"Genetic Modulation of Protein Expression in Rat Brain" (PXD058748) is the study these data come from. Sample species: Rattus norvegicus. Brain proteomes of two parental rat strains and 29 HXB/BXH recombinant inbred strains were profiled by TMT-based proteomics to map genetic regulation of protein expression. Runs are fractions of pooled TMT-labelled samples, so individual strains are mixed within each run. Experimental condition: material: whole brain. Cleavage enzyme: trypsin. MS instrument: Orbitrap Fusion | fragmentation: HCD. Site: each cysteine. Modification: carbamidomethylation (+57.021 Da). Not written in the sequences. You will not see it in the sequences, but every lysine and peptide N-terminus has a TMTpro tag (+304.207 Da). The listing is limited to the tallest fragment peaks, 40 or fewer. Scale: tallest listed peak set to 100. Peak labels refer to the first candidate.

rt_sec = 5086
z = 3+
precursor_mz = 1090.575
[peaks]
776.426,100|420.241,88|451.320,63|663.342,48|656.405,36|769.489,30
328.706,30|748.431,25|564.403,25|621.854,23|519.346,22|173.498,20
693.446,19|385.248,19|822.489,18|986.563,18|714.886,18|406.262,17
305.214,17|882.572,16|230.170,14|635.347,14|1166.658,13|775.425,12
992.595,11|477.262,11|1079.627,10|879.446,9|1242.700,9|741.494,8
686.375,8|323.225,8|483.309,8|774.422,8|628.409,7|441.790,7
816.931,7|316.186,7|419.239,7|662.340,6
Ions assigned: 305.21 (tag ion), 328.71 (b3²⁺), 385.25 (b4²⁺), 406.26 (b1), 441.79 (b5²⁺), 451.32 (y1), 483.31 (b6-H2O²⁺), 519.35 (b2), 564.40 (y2), 621.85 (b9²⁺), 628.41 (a3), 656.41 (b3), 686.38 (b10²⁺), 693.45 (y3), 714.89 (b11²⁺), 741.49 (a4), 769.49 (b4), 816.93 (b13²⁺), 822.49 (y4), 882.57 (b5), 992.60 (y6), 1079.63 (y7), 1166.66 (y8), 1242.70 (b9)
Likeliest peptide: TIHLLTSGDEGFGNTQQSSGLEEIK [99%]
Modified residues: only the fixed ones | Chemical formula: C129[13C]14H231N33[15N]4O49 | Calculated monoisotopic mass: 3268.7072 Da | Matched intensity: 53% | Bonds covered: 16 of 24 | Protein's organism: Rattus norvegicus | Observed mass: 3268.703 Da | Stretches of unproven order: T6-D9, F12-G13, N14-Q17, G20-L21